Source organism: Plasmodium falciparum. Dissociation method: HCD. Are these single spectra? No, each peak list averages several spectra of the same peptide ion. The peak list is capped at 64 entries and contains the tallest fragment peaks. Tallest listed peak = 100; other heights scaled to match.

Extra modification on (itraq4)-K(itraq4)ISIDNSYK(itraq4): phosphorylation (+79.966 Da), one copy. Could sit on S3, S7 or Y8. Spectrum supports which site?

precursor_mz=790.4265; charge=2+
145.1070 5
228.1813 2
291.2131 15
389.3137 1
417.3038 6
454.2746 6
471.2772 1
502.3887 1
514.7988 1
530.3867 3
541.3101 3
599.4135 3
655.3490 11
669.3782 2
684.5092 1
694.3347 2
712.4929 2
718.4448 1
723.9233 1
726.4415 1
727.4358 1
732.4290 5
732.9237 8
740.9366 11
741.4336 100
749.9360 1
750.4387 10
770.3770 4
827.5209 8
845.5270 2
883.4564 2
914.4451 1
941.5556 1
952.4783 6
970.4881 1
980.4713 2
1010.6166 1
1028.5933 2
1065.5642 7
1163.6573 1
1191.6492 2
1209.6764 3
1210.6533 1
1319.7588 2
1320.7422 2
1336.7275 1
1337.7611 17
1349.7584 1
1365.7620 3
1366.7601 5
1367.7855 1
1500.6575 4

site: S3 | peptide: (itraq4)-K(itraq4)IS(ph)IDNSYK(itraq4). Ion(s) y3 at 541.3101, y4 at 655.3490 and y5 at 770.3770: match for S3, no match for S7. A fit to y2 at 454.2746, y4 at 655.3490 and y5 at 770.3770 is obtained with S3 and not with Y8.

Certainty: high, 99%
Peak assignments: 145.1070 is intact tag | 291.2131 is y1 | 417.3038 is b1 | 454.2746 is y2 | 502.3887 is a2 | 514.7988 is b7-H3PO4 2+ | 530.3867 is b2 | 541.3101 is y3 | 599.4135 is b3-H3PO4 | 655.3490 is y4 | 712.4929 is b4-H3PO4 | 741.4336 is precursor-H3PO4 2+ | 770.3770 is y5 | 827.5209 is b5-H3PO4 | 883.4564 is y6 | 941.5556 is b6-H3PO4 | 952.4783 is y7-H3PO4 | 1028.5933 is b7-H3PO4 | 1065.5642 is y8-H3PO4 | 1191.6492 is b8-H3PO4